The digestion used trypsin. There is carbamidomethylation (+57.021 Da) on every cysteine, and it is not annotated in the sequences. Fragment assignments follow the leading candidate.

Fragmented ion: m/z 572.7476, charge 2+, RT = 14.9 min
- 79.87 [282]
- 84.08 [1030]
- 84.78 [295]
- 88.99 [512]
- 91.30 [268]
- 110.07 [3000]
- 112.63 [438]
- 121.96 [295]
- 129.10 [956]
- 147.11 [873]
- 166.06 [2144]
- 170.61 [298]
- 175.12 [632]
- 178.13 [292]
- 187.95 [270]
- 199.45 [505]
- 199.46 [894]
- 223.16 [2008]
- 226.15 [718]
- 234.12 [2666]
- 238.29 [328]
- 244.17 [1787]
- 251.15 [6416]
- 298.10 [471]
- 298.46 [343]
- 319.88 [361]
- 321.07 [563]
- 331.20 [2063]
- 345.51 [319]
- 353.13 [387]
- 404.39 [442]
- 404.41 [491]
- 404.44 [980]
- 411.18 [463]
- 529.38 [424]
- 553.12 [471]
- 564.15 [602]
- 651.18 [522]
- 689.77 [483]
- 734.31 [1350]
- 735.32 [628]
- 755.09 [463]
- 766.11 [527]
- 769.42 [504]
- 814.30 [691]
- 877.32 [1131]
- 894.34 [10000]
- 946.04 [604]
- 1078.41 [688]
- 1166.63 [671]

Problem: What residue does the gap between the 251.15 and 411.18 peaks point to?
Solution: Spacing 160.03 -> cysteine (C) with carbamidomethylation, residue mass 160.03.

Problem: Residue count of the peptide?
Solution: 10 residues long.

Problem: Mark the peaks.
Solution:
147.11 → y1
244.17 → y2
331.20 → y3
734.31 → y7
894.34 → y8
251.15 → b2
411.18 → b3
814.30 → b7
129.10 → y1-H2O
226.15 → y2-H2O
877.32 → y8-NH3
223.16 → a2
298.10 → int(HC)
321.07 → int(CC)
84.08 → K-NH3 immonium
110.07 → H immonium

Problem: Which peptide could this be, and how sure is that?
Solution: LHCCGADSPK
Match confidence: confident
Other possibilities: none close

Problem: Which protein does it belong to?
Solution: Tetraspanin (Q8ITD7), residues 143 to 152 (shared; other genes: 1).